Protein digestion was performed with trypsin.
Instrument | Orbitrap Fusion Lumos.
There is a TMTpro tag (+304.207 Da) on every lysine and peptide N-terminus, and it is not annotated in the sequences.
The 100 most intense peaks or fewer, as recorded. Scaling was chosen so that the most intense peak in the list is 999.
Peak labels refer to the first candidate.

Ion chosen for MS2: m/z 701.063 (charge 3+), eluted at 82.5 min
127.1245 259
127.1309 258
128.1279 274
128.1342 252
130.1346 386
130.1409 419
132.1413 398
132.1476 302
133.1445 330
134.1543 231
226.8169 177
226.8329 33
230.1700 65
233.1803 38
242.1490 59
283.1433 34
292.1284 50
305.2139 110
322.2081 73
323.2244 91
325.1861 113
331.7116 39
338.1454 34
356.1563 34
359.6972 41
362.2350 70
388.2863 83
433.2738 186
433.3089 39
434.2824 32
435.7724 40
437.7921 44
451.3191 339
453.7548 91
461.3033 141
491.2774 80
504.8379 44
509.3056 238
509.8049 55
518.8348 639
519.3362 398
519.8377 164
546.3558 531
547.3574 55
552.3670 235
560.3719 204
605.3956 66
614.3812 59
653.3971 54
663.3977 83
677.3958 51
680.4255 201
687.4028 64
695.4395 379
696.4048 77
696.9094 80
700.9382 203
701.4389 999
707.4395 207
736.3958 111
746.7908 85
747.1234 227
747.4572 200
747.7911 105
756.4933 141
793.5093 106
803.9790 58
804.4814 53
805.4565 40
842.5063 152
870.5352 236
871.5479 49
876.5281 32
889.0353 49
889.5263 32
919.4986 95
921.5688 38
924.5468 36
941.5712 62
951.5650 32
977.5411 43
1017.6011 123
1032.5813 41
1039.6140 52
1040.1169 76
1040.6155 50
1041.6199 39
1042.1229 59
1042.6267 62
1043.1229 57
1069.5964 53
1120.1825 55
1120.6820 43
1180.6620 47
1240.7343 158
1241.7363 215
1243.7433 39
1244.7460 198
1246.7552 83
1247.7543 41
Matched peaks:
m/z 127.1245: tag reporter
m/z 127.1309: tag reporter
m/z 128.1279: tag reporter
m/z 128.1342: tag reporter
m/z 130.1346: tag reporter
m/z 130.1409: tag reporter
m/z 132.1413: tag reporter
m/z 132.1476: tag reporter
m/z 133.1445: tag reporter
m/z 134.1543: tag reporter
m/z 305.2139: intact tag
m/z 433.2738: b1
m/z 433.3089: y1-H2O
m/z 451.3191: y1
m/z 546.3558: b2
m/z 547.3574: b2 iso1
m/z 614.3812: y2
m/z 677.3958: b3
m/z 805.4565: b4
m/z 919.4986: b5
m/z 1032.5813: b6
m/z 1069.5964: y6
Candidates:
1. QLMQNIPAWTYK [0.99]
Formula: C85[13C]14H155N19[15N]4O24S
Monoisotopic mass: 2100.1687 Da
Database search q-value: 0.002
Precursor neutral mass: 2100.167 Da
Order taken from the database: P7-T10
Likely also present: QLPLNFYQIQTK (3+), giving y2 552.3670, y3 680.4255, b4 756.4933, y4 793.5093, b5 870.5352, y5 921.5688, b6 1017.6011, b7 1180.6620